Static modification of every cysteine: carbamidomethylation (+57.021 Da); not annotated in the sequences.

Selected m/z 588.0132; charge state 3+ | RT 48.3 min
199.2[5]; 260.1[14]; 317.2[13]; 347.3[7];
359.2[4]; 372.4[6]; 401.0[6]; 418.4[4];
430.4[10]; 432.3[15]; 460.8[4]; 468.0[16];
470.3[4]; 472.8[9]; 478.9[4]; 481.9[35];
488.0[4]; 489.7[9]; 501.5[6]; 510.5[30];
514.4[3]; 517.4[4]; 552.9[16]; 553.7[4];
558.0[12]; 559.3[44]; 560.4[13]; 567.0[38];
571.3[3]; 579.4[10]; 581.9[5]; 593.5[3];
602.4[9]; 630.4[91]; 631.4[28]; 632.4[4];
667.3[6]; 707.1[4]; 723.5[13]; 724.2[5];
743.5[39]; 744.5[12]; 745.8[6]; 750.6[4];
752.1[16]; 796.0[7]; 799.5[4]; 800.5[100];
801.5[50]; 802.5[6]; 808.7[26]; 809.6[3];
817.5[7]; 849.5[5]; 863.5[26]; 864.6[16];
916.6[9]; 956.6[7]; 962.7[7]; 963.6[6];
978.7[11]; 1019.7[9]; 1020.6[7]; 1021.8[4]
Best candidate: IVVHGAGTAGVGIAELGIK (99%)
Calculated monoisotopic mass: 1761.0149 Da
Error: +1.6 ppm
Neutral mass: 1761.018 Da
Peaks accounted for:
260.1	y2
317.2	y3
430.4	y4
559.3	y5
630.4	y6
743.5	y7
800.5	y8
956.6	y10
478.9	y10(2+)
514.4	y11(2+)
863.5	b10
432.3	b10(2+)
481.9	b11(2+)
1019.7	b12
510.5	b12(2+)
567.0	b13(2+)
602.4	b14(2+)
723.5	b16(2+)
752.1	b17(2+)
808.7	b18(2+)
472.8	b11-H2O(2+)
558.0	b13-H2O(2+)
799.5	b18-H2O(2+)
560.4	y5 iso1
631.4	y6 iso1
744.5	y7 iso1
801.5	y8 iso1
864.6	b10 iso1

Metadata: Sample organism: Cutibacterium granulosum DSM 20700. Digestion enzyme: trypsin. These are CID spectra acquired on Orbitrap Fusion Lumos. Fragment m/z values are accurate only to about 0.5.